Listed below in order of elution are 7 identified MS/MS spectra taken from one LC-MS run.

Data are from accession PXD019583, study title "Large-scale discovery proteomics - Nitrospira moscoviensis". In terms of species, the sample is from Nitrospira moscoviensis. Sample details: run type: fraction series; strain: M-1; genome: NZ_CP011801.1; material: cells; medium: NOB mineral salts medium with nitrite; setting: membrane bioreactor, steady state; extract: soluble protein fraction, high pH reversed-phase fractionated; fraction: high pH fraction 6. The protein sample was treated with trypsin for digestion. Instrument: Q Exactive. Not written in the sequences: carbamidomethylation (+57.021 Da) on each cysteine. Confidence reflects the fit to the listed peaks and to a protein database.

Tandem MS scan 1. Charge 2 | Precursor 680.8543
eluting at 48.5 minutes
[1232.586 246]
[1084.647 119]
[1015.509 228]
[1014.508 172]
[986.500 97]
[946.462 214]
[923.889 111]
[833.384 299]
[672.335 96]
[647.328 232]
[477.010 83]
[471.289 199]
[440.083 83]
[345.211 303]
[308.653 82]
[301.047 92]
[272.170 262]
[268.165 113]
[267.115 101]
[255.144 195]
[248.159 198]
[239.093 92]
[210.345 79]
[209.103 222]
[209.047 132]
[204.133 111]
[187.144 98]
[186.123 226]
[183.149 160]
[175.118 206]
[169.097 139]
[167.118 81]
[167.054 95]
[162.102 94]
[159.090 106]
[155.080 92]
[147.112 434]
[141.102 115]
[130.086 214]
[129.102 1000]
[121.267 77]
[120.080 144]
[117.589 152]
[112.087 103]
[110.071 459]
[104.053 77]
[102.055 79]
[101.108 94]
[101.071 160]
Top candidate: KGTGAIADMMIPR
Chance of being right: 90%
Precursor error: -4.6 ppm
Cleavages seen: 7 of 12
Labelled peaks:
833.384 → y_7
272.170 → y_2
1232.586 → y_12
647.328 → y_5
186.123 → b_2
946.462 → y_8
175.118 → y_1
255.144 → y_2-NH3
169.097 → b_2-NH3
112.087 → imm R-NH3
672.335 → parent-NH3++
101.108 → a_1
104.053 → imm M

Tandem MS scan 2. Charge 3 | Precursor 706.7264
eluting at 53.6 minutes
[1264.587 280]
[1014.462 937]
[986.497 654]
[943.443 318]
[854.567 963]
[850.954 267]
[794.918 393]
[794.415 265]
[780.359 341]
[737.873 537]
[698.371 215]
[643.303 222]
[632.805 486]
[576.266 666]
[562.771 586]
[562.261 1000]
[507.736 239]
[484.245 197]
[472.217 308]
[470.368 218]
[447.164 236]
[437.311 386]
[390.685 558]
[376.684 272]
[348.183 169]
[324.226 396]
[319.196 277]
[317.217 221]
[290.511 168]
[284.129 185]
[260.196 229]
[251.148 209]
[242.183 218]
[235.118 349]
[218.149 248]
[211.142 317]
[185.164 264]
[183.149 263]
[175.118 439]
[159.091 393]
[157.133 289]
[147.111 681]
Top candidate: VREEEHYAHLPLIIVTAK
Chance of being right: 99%
Precursor error: -2.8 ppm
Cleavages seen: 12 of 17
Labelled peaks:
854.567 → y_8
1014.462 → b_8
147.111 → y_1
576.266 → b_9++
390.685 → b_6++
737.873 → b_12++
632.805 → b_10++
324.226 → internal-LPL
794.918 → b_13++ isotope
437.311 → internal-LPLI
780.359 → b_6
211.142 → internal-LP
472.217 → b_7++
1264.587 → b_10
319.196 → y_3
850.954 → b_14++
794.415 → b_13++
183.149 → internal-LP-CO
218.149 → y_2
507.736 → b_8++
643.303 → b_5
251.148 → internal-HL

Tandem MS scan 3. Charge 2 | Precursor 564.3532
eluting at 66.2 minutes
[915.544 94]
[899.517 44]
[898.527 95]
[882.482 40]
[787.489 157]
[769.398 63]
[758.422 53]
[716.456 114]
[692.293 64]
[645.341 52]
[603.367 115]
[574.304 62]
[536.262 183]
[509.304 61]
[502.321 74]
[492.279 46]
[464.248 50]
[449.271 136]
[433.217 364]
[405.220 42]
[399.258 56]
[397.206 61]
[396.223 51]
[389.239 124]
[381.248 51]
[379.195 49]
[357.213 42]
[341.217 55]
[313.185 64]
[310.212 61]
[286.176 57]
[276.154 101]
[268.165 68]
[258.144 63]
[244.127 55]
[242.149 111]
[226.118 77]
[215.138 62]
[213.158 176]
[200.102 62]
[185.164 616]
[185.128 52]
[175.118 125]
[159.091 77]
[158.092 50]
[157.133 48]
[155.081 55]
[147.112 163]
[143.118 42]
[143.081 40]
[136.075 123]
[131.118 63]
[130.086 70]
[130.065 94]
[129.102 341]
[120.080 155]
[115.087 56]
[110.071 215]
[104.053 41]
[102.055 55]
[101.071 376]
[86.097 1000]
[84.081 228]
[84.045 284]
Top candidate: VLQALTILEK
Chance of being right: 99%
Precursor error: -3.8 ppm
Cleavages seen: 8 of 9
Labelled peaks:
86.097 → imm L/I
185.164 → a_2
101.071 → imm Q
129.102 → y_1-H2O
84.045 → imm E-H2O
84.081 → imm K-NH3
213.158 → b_2
147.112 → y_1
787.489 → y_7
449.271 → y_8-H2O++
389.239 → y_3
603.367 → y_5
716.456 → y_6
242.149 → internal-LQ
276.154 → y_2
898.527 → y_8-NH3
915.544 → y_8
502.321 → y_4
130.086 → y_1-NH3
268.165 → internal-ALT-H2O
313.185 → internal-LQA
258.144 → y_2-H2O
215.138 → internal-LT
200.102 → internal-QA
286.176 → internal-ALT
399.258 → internal-ALTI
341.217 → b_3
102.055 → imm E
185.128 → internal-AL
157.133 → internal-AL-CO

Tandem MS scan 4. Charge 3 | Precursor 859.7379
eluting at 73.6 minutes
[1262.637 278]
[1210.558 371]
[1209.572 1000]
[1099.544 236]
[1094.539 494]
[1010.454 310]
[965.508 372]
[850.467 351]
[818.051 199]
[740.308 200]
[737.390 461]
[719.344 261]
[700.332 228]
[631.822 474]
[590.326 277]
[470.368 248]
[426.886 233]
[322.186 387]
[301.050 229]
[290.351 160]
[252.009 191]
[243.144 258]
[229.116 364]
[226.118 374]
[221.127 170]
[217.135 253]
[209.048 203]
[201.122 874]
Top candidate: DLSNKSEMSTFKDEDIFNTISR
Chance of being right: 90%
Precursor error: -5.7 ppm
Cleavages seen: 8 of 21
Labelled peaks:
1209.572 → y_10
201.122 → a_2
1094.539 → y_9
737.390 → y_6
965.508 → y_8
229.116 → b_2
850.467 → y_7
1010.454 → y_17++
590.326 → y_5
243.144 → internal-NK

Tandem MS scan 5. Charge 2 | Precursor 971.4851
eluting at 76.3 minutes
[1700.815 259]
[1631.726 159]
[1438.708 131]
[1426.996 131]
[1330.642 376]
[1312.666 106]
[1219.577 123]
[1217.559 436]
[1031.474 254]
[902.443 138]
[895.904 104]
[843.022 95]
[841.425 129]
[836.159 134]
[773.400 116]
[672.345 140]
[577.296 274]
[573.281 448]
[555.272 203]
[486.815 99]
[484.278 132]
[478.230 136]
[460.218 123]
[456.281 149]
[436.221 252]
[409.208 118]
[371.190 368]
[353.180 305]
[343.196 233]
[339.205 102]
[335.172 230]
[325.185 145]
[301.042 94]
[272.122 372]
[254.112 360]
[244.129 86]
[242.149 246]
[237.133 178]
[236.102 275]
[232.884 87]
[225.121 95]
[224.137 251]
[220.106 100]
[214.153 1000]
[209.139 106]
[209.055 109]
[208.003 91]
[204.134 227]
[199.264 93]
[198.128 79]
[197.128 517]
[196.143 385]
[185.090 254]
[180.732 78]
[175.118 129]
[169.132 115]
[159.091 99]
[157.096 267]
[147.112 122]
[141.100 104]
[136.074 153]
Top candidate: QLPSSVLWEETVHTMGK
Chance of being right: 99%
Precursor error: -5.6 ppm
Cleavages seen: 13 of 16
Labelled peaks:
214.153 → a_2
573.281 → y_5
1217.559 → y_10
1330.642 → y_11
272.122 → internal-PSS
371.190 → internal-PSSV
254.112 → internal-PSS-H2O
157.096 → internal-PS-CO
1700.815 → y_15
1031.474 → y_9
185.090 → internal-PS
436.221 → y_4
224.137 → b_2-H2O
242.149 → b_2
335.172 → y_3
204.134 → y_2
555.272 → y_5-H2O
237.133 → internal-VH
672.345 → y_6
902.443 → y_8
484.278 → internal-PSSVL
147.112 → y_1
409.208 → b_4-NH3
773.400 → y_7
209.139 → internal-VH-CO
339.205 → b_3
159.091 → imm W
225.121 → b_2-NH3

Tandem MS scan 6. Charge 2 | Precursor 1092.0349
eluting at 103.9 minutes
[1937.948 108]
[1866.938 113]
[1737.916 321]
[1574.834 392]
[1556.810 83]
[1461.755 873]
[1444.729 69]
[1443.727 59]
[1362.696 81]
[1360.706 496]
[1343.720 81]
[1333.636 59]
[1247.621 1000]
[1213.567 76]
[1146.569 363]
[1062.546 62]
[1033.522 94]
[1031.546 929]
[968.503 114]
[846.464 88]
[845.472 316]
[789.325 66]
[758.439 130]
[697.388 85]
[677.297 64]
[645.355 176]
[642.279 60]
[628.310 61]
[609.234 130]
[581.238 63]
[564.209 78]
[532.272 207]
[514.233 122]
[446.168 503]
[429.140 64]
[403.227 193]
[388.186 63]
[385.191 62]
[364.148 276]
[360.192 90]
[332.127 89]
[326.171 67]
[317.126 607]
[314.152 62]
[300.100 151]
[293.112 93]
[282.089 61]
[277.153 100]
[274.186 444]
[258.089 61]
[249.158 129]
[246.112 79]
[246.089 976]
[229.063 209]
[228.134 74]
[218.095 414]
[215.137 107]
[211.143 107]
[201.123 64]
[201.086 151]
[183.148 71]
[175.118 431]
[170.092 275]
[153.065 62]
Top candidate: NMAEYLTLTDWSLLEEVR
Chance of being right: 99%
Precursor error: -2.9 ppm
Cleavages seen: 16 of 17
Labelled peaks:
1247.621 → y_10
246.089 → b_2
1031.546 → y_8
1461.755 → y_12
317.126 → b_3
446.168 → b_4
1360.706 → y_11
274.186 → y_2
175.118 → y_1
218.095 → a_2
1574.834 → y_13
1146.569 → y_9
1737.916 → y_14
845.472 → y_7
364.148 → internal-AEY
229.063 → b_2-NH3
532.272 → y_4
403.227 → y_3
645.355 → y_5
201.086 → internal-AE
300.100 → b_3-NH3
758.439 → y_6
609.234 → b_5
249.158 → internal-YL-CO
1866.938 → y_15
215.137 → internal-LT
277.153 → internal-YL
293.112 → internal-EY
332.127 → internal-MAE
1556.810 → y_13-H2O
1444.729 → y_12-NH3
201.123 → internal-SL
429.140 → b_4-NH3
581.238 → a_5
1443.727 → y_12-H2O

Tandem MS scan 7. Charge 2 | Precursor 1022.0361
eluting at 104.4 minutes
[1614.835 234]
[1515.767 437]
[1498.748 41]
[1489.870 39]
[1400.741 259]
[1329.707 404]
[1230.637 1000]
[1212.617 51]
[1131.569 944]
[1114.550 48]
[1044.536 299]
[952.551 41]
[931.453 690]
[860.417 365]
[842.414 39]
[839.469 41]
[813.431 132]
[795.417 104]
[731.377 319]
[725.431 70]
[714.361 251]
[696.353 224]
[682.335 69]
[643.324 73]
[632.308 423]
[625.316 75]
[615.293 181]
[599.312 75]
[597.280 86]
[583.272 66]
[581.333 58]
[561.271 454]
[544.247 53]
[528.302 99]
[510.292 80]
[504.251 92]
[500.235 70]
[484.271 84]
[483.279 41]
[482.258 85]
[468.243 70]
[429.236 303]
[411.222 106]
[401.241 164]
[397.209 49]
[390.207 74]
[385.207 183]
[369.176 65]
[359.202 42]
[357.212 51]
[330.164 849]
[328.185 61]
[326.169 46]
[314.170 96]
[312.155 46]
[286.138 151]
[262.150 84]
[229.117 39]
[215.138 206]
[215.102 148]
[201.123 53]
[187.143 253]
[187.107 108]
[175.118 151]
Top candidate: TLDVVDAVVSLAEVAGNQSR
Chance of being right: 99%
Precursor error: -3.3 ppm
Cleavages seen: 18 of 19
Labelled peaks:
1230.637 → y_12
1131.569 → y_11
330.164 → b_3
931.453 → y_9
561.271 → y_5
1515.767 → y_15
632.308 → y_6
1329.707 → y_13
860.417 → y_8
731.377 → y_7
429.236 → b_4
1044.536 → y_10
1400.741 → y_14
187.143 → a_2
714.361 → b_7
1614.835 → y_16
696.353 → b_7-H2O
215.138 → b_2
385.207 → internal-VVDA
286.138 → internal-VDA
175.118 → y_1
215.102 → internal-DV
813.431 → b_8
187.107 → internal-VS
411.222 → b_4-H2O
795.417 → b_8-H2O
528.302 → b_5
314.170 → internal-DVV
504.251 → y_4
262.150 → y_2
510.292 → b_5-H2O
625.316 → b_6-H2O
390.207 → y_3
643.324 → b_6
328.185 → internal-LDV
544.247 → y_5-NH3
201.123 → internal-SL
357.212 → internal-AVVS
1212.617 → y_12-H2O
1114.550 → y_11-NH3
312.155 → b_3-H2O
1498.748 → y_15-NH3
842.414 → y_8-H2O
229.117 → internal-LD